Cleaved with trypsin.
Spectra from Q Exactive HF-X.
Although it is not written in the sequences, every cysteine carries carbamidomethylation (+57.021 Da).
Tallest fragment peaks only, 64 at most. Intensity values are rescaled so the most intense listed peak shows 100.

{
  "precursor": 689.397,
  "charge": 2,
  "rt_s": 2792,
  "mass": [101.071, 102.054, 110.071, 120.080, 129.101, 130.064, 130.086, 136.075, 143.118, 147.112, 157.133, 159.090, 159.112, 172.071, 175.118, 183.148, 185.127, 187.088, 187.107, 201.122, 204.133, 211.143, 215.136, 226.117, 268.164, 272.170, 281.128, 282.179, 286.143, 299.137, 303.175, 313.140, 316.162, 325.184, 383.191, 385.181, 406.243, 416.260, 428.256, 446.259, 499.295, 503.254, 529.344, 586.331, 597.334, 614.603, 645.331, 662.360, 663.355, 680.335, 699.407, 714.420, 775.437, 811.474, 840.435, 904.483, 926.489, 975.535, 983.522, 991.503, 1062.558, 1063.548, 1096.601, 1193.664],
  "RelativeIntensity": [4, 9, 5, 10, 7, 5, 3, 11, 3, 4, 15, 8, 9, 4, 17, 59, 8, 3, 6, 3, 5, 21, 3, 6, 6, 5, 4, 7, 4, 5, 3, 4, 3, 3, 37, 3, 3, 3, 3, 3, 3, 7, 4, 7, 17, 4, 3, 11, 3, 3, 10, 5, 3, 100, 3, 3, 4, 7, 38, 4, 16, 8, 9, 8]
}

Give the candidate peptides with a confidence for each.
ALPIGDPGQLLQR
Probability correct: 0.99

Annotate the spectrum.
y7 (811.47); y9 (983.52); internal PIGD (383.19); y11(2+) (597.33); y1 (175.12); a2 (157.13); y10 (1096.60); b2 (185.13); y11 (1193.66); b3 (282.18); internal PIG (268.16); y6 (714.42); imm(Q) (101.07); y4 (529.34); y2 (303.18); y3 (416.26); y7(2+) (406.24)

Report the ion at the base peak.
Identity of m/z 811.474: y7 - the last 7 residues (PGQLLQR), charge 1+.

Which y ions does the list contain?
y1, y2, y3, y4, y6, y7, y9, y10 and y11.

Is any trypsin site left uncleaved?
No missed sites.